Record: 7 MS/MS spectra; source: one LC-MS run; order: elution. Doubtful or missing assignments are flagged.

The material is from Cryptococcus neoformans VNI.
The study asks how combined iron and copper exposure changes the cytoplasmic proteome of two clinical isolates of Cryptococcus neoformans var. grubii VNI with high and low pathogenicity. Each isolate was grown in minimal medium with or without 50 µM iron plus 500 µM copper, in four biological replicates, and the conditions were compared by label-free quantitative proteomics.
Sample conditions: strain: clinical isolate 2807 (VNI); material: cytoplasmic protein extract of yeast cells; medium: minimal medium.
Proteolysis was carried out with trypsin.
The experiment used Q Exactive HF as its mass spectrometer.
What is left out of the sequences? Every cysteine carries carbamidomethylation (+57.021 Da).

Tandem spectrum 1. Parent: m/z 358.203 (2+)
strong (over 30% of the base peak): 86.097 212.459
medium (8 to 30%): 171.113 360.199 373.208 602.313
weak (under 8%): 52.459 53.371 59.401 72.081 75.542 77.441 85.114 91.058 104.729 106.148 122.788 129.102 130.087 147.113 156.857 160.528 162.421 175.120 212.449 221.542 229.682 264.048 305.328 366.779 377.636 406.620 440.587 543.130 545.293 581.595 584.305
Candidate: LGTAPEK
Probability correct: 95%
Mods: none
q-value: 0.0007
Organism: Cryptococcus neoformans
What each peak is:
mz,ion
86.097,imm L/I
129.102,y1-H2O
130.087,y1-NH3
147.113,y1
171.113,b2
373.208,y3
545.293,y5
584.305,y6-H2O
602.313,y6

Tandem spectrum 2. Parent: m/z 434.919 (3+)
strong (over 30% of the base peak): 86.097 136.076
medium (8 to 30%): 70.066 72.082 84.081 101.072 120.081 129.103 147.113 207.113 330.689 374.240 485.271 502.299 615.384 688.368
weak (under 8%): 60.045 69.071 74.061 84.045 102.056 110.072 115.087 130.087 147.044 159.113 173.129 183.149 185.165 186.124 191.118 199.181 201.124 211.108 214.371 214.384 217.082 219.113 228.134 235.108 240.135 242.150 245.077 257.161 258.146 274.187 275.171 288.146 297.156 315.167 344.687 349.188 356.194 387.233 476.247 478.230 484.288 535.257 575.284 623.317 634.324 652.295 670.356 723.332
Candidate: YGKEPLIQVQK
Probability correct: 99%
Mods: none
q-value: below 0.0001
Organism: Cryptococcus neoformans
What each peak is:
mz,ion
70.066,imm P
72.082,imm V
74.061,y1++
84.045,imm E-H2O
84.081,imm K-NH3
86.097,imm L/I
101.072,imm Q
102.056,imm E
129.103,y1-H2O
130.087,y1-NH3
136.076,imm Y
147.113,y1
186.124,GK internal
228.134,QV internal
242.150,IQ internal
257.161,y2-H2O
258.146,y2-NH3
275.171,y2
288.146,b5++
297.156,GKE-H2O internal
315.167,GKE internal
344.687,b6++
349.188,b3
356.194,QVQ internal
374.240,y3
478.230,b4
484.288,y4-H2O
485.271,y4-NH3
502.299,y4
575.284,b5
615.384,y5
670.356,b6-H2O
688.368,b6

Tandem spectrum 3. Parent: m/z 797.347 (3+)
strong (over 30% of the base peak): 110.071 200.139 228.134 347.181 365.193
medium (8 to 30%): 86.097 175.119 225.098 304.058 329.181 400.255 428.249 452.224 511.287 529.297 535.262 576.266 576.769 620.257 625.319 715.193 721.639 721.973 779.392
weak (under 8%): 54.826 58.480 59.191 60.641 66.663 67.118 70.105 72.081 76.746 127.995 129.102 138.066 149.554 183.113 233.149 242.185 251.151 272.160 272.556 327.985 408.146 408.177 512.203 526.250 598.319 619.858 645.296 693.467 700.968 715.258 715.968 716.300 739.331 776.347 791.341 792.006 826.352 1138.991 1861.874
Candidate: NIHSTADTM(ox)DHPEFSFTHMR
Probability correct: 90%
Mods: oxidation on M9
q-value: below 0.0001
Organism: Cryptococcus neoformans
What each peak is:
mz,ion
86.097,imm L/I
110.071,imm H
175.119,y1
200.139,a2
225.098,HS internal
228.134,b2
251.151,IH internal
347.181,b3-H2O
365.193,b3
452.224,b4
526.250,y4-H2O
535.262,b5-H2O
576.266,y9++
576.769,y9++ M+1
620.257,b11++
721.639,y18+++
721.973,y18+++ M+1
739.331,b7
791.341,p-H2O+++
826.352,y13++

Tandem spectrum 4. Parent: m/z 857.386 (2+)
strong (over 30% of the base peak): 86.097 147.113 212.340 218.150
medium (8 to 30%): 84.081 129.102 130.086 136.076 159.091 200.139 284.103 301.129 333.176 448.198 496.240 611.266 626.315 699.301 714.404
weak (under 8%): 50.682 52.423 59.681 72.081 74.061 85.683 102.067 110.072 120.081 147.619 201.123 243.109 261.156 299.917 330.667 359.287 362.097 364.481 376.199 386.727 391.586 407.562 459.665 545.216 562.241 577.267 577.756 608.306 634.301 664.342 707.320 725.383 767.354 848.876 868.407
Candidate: WNFNHFTGVDYDAK
Probability correct: 99%
Mods: none
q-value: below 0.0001
Organism: Cryptococcus neoformans
What each peak is:
mz,ion
72.081,imm V
74.061,imm T
84.081,imm K-NH3
110.072,imm H
120.081,imm F
129.102,y1-H2O
130.086,y1-NH3
136.076,imm Y
147.113,y1
159.091,imm W
200.139,y2-H2O
201.123,y2-NH3
218.150,y2
284.103,b2-NH3
301.129,b2
333.176,y3
448.198,b3
496.240,y4
545.216,b4-NH3
562.241,b4
611.266,y5
699.301,b5
707.320,y12++
767.354,y7
848.876,p-NH3++
868.407,y8

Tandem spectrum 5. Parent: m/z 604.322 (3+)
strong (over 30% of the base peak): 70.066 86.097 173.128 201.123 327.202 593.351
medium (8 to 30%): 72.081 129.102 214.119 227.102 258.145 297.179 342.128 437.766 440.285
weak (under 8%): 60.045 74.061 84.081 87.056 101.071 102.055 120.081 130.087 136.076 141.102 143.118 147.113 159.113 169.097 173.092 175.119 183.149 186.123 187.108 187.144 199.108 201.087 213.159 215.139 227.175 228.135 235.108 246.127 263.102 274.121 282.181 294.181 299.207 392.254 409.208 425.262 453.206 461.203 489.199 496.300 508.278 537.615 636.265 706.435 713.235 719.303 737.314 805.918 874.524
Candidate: SLPEDFFTPALPAHLR
Probability correct: 90%
Mods: none
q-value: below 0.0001
Organism: Cryptococcus neoformans
What each peak is:
mz,ion
60.045,a1
70.066,imm P
74.061,imm T
86.097,imm L/I
102.055,imm E
120.081,imm F
141.102,PA-CO internal
169.097,PA internal
173.128,a2
175.119,y1
199.108,TP internal
201.123,b2
227.102,PE internal
235.108,DF-CO internal
263.102,DF internal
282.181,PAL internal
297.179,y5++
342.128,PED internal
409.208,b4-H2O
425.262,y3
437.766,y8++
489.199,PEDF internal
496.300,y4
537.615,y14+++
593.351,y5
636.265,PEDFF internal
706.435,y6
737.314,PEDFFT internal
805.918,y14++
874.524,y8

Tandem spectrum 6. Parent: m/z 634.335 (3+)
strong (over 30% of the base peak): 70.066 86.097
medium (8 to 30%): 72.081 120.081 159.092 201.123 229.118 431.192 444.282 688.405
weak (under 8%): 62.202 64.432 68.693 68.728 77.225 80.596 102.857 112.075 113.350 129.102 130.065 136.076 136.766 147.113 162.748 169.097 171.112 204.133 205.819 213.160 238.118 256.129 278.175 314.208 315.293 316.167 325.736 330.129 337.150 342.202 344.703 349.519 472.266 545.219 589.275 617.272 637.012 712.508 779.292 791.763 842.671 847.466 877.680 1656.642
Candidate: IDIPAFDWPSAPFPSLK
Probability correct: 90%
Mods: none
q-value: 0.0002
Organism: Cryptococcus neoformans
What each peak is:
mz,ion
70.066,imm P
86.097,imm L/I
120.081,imm F
129.102,y1-H2O
147.113,y1
159.092,imm W
169.097,PA internal
201.123,a2
229.118,b2
238.118,PSA-H2O internal
256.129,PSA internal
314.208,a3
316.167,PAF internal
342.202,b3
344.703,y6++
431.192,PAFD internal
444.282,y4
472.266,y9++
617.272,PAFDW internal
688.405,y6

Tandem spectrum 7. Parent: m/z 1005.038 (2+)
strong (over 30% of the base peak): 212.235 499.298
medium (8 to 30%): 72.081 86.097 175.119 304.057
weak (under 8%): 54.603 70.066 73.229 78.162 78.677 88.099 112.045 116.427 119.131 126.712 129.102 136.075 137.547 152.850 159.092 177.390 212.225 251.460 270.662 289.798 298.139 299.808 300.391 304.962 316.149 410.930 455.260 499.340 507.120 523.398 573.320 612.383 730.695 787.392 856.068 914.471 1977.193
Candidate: DTVLDAALNLANDAIPNIR
Probability correct: 60%
What each peak is:
mz,ion
70.066,imm P
72.081,imm V
86.097,imm L/I
175.119,y1
298.139,b3-H2O
316.149,b3
499.298,y4
612.383,y5